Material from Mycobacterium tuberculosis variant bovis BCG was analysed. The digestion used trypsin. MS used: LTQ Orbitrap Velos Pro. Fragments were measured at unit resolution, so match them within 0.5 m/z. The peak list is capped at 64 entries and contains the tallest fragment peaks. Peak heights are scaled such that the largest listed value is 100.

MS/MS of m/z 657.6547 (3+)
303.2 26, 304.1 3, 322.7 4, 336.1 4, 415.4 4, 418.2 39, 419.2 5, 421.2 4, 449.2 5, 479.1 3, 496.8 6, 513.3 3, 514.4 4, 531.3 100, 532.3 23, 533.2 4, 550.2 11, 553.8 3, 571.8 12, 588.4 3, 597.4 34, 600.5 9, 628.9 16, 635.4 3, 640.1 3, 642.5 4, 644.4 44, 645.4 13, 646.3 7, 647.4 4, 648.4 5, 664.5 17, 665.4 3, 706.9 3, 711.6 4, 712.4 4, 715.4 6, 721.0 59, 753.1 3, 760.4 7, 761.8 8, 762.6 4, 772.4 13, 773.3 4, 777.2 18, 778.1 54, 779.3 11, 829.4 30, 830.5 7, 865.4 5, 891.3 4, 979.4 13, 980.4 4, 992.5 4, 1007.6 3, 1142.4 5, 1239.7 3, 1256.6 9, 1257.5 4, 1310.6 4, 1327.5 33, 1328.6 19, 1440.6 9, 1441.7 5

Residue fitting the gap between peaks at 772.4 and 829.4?
gap=57.0; residue=glycine (G); residue mass=57.0

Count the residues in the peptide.
The peptide has 18 residues.

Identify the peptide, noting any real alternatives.
YGDITDLSNYGGALIDQR
Match confidence: near certain

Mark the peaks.
y2: 303.2
y5++: 322.7
b3: 336.1
y8++: 415.4
y3: 418.2
y3 isotope: 419.2
a4: 421.2
b4: 449.2
y9++: 496.8
y4-H2O: 513.3
y4: 531.3
b5: 550.2
y10++: 553.8
b10++: 571.8
y11++: 597.4
b11++: 600.5
b12++: 628.9
y5: 644.4
y5 isotope: 645.4
b13++: 664.5
y6: 715.4
b14++: 721.0
b7-H2O: 760.4
y14++: 761.8
y7: 772.4
y7 isotope: 773.3
b15++: 777.2
y8: 829.4
y8 isotope: 830.5
b8: 865.4
b9: 979.4
b9 isotope: 980.4
y9: 992.5
b10: 1142.4
b12: 1256.6
b12 isotope: 1257.5
b13: 1327.5
b13 isotope: 1328.6
b14: 1440.6
b14 isotope: 1441.7